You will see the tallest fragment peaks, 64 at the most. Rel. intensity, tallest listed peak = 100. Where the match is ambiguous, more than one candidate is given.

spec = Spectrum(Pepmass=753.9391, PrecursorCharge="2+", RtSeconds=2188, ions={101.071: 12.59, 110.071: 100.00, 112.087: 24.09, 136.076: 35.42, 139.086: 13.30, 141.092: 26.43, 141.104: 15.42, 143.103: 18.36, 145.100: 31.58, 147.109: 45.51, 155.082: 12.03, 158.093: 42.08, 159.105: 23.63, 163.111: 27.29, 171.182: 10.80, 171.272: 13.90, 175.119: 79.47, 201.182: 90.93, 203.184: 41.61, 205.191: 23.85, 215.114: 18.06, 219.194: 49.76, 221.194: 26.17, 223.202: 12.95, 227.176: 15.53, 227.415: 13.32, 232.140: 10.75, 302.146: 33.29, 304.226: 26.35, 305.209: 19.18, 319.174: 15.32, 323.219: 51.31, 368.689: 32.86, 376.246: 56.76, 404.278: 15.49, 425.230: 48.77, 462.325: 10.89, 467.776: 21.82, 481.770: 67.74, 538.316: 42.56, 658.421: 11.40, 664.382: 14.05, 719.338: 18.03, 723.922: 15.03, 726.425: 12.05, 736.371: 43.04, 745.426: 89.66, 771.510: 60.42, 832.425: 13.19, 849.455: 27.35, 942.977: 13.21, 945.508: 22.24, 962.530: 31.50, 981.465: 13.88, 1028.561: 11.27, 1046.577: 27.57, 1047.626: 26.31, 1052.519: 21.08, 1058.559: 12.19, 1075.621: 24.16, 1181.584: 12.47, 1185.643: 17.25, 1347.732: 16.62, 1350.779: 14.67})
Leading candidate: [+304.2054]-RC[+57.0215]DIILISGR, secure, 99%
PTMs: an iTRAQ 8-plex tag on the N-terminus and carbamidomethylation on C2 | Elemental formula: C57[13C]7H115N20[15N]O18S | Error: -1.2 ppm | Bond coverage: 8 of 9 | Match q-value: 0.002 | Observed mass: 1505.864 Da | Order taken from the database: C2-D3
Matched peaks:
112.087  imm R-NH3
158.093  y1-NH3
175.119  y1
215.114  y2-NH3
232.140  y2
302.146  y3-NH3
319.174  y3
481.770  b5++
538.316  b6++
658.421  y6
719.338  b3-NH3
736.371  b3
745.426  parent-NH3++
771.510  y7
832.425  b4-NH3
849.455  b4
945.508  b5-NH3
962.530  b5
1028.561  y9-H2O
1046.577  y9
1047.626  a6
1075.621  b6

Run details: The origin of the sample is Capra hircus. The sample: strain: Anhui white goat; material: ovary; itraq mix: prepubertal and pubertal ovaries. Peptides were produced with trypsin as the protease. MS used: Q Exactive HF.